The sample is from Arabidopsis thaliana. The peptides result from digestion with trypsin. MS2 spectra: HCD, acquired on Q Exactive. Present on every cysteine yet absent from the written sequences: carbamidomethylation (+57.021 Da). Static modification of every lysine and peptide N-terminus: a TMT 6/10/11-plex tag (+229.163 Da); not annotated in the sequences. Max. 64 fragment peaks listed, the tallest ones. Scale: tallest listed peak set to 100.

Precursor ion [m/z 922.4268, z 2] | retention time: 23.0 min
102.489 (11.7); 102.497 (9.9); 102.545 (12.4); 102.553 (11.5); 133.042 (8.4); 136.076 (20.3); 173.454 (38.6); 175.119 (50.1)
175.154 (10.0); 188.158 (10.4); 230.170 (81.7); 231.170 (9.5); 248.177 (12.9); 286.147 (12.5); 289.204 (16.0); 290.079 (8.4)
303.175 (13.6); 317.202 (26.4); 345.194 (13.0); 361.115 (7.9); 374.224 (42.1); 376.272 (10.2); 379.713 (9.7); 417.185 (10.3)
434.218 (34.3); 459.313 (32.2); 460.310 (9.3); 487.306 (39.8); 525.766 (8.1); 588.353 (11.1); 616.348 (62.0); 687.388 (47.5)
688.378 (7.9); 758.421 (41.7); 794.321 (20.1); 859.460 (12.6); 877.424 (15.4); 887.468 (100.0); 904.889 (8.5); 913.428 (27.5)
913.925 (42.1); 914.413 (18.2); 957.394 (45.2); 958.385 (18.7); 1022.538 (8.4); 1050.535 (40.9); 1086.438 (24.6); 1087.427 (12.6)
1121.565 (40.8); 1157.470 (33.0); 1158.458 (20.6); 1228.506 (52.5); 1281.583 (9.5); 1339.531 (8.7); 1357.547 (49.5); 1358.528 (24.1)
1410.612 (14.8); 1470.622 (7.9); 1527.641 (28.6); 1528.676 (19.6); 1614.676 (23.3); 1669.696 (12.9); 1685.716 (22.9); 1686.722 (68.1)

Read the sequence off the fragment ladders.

Precursor (2+) at m/z 922.4268: neutral mass 1842.839 Da.

From a start of water plus a proton (19.018), the y ions read from the C-terminal end:
y1 175.119: +156.101 = R
y2 303.175: +128.056 = Q
y3 434.218: +131.043 = M
y ion 794.321: +360.103 = a gap (residues unknown)
y ion 957.394: +163.073 = Y
y ion 1086.438: +129.044 = E
y ion 1157.470: +71.032 = A
y ion 1228.506: +71.036 = A
y ion 1357.547: +129.041 = E
y ion 1470.622: +113.075 = L/I
y ion 1527.641: +57.019 = G
Whole peptide (MH+) minus the last y ion: 316.21 = S with the terminal +229.16

The b series goes from the N-terminus, and its starting value is a proton (1.007):
b1 317.202: +316.195 = S with the terminal +229.16
b2 374.224: +57.022 = G
b3 487.306: +113.082 = L/I
b4 616.348: +129.042 = E
b5 687.388: +71.040 = A
b6 758.421: +71.033 = A
b7 887.468: +129.047 = E
b8 1050.535: +163.067 = Y
b9 1121.565: +71.030 = A
b10 1281.583: +160.018 = C(+57.02)

b 1281.583 plus y 434.218 differs from the neutral mass plus two protons by 129.05 = E

SGIEAAEYACEMQR is the matched peptide, and its calculated mass is 1842.844 Da. Note that the steps do not separate L from I.

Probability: 99%
Fragment ions: y1 = 175.119; y2 = 303.175; y3 = 434.218; y6 = 794.321; y7 = 957.394; y8 = 1086.438; y9 = 1157.470; y10 = 1228.506; y11 = 1357.547; y12 = 1470.622; y13 = 1527.641; b1 = 317.202; b2 = 374.224; b3 = 487.306; b4 = 616.348; b5 = 687.388; b6 = 758.421; b7 = 887.468; b8 = 1050.535; b9 = 1121.565; b10 = 1281.583; y2-17 = 286.147; y3-17 = 417.185; y11-18 = 1339.531; a1 = 289.204; a3 = 459.313; a4 = 588.353; a8 = 1022.538; parent-18(2+) = 913.428; parent-17(2+) = 913.925; internal CE = 290.079; internal ACE = 361.115; imm(C(cam)) = 133.042; imm(Y) = 136.076; cleaved tag = 230.170